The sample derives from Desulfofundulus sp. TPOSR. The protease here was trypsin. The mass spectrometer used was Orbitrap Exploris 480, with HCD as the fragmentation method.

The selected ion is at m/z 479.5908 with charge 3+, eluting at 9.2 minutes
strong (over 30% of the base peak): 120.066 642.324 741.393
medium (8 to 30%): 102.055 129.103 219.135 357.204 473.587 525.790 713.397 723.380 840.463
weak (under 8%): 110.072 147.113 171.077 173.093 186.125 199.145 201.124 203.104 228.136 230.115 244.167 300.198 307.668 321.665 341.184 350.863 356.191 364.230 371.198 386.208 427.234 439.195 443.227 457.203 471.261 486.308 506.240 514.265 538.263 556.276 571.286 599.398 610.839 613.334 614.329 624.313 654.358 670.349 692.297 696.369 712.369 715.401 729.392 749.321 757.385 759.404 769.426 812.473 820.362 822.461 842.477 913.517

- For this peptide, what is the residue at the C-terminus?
  K, that is, lysine.

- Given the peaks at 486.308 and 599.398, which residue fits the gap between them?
  Here the gap is 113.090, a match for leucine or isoleucine (L/I) with its residue mass of 113.084.

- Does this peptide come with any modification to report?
  No modifications to list.

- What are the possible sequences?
  ESGIHADGALKNPK 99%

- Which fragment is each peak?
  102.055,a(1)
110.072,imm. H
129.103,y(1)-H2O
147.113,y(1)
244.167,y(2)
300.198,y(5)^2
341.184,y(3)-NH3
364.230,y(7)^2
473.587,precursor-H2O^3
486.308,y(4)
506.240,b(5)-H2O
525.790,y(10)^2
599.398,y(5)
610.839,y(12)^2
654.358,y(13)^2
692.297,b(7)-H2O
749.321,b(8)-H2O
820.362,b(9)-H2O
842.477,y(8)
913.517,y(9)